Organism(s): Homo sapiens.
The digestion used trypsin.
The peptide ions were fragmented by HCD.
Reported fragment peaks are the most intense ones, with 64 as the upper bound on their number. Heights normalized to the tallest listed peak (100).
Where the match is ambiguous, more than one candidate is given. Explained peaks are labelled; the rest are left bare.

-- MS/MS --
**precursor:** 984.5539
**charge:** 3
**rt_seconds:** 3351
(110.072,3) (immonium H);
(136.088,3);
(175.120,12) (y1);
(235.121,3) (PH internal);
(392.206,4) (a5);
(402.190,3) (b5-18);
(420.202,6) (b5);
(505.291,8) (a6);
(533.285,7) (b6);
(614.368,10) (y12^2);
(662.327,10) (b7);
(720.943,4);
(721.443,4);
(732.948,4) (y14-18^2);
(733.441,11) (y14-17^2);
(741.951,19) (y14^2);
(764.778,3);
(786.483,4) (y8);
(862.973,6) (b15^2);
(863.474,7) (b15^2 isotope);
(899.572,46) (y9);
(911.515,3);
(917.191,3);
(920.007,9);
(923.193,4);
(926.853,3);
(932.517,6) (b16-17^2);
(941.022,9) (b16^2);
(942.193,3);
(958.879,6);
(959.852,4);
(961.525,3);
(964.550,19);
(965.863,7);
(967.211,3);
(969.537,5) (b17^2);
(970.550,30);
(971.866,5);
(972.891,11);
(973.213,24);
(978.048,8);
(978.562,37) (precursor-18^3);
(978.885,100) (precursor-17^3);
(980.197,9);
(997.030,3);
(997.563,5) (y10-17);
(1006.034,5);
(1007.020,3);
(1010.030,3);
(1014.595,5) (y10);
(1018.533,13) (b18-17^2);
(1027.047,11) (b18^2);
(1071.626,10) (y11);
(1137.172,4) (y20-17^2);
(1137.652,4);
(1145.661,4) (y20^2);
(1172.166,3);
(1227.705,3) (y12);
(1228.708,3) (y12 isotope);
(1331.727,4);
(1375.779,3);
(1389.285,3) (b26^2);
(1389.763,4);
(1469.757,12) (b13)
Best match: AGGPHLEYFVRLEVRRGDLAALLSGVR
Posterior probability: 90%
Alternatives: none
Elemental formula: C132H215N41O36
Error: +4.9 ppm
Matched intensity: 66%
Organism: Homo sapiens